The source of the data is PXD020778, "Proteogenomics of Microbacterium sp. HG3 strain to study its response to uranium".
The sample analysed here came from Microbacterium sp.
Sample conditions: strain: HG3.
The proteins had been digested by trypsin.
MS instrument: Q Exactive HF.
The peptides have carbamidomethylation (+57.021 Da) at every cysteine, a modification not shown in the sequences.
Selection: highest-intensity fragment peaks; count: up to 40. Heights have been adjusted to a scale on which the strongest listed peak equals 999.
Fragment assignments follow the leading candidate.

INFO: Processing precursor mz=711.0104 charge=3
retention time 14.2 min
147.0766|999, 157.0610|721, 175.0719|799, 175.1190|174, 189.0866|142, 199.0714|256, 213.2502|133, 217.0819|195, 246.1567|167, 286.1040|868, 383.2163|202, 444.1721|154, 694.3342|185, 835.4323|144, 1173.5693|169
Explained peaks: 147.0766 a2, 157.0610 b2-H2O, 175.0719 b2, 175.1190 y1, 189.0866 internal-TS, 199.0714 internal-SE-H2O, 217.0819 internal-SE, 246.1567 y2, 286.1040 b3-H2O, 383.2163 y3, 444.1721 b5-H2O, 694.3342 y6, 835.4323 y14 2+, 1173.5693 b11
Shortlist: {"SSESALVIRDDYTSSHHAR": "fairly high, 90%"}
Calculated mass: 2130.0090 Da
Share of listed intensity explained: 97%
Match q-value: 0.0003
Precursor neutral mass: 2130.009 Da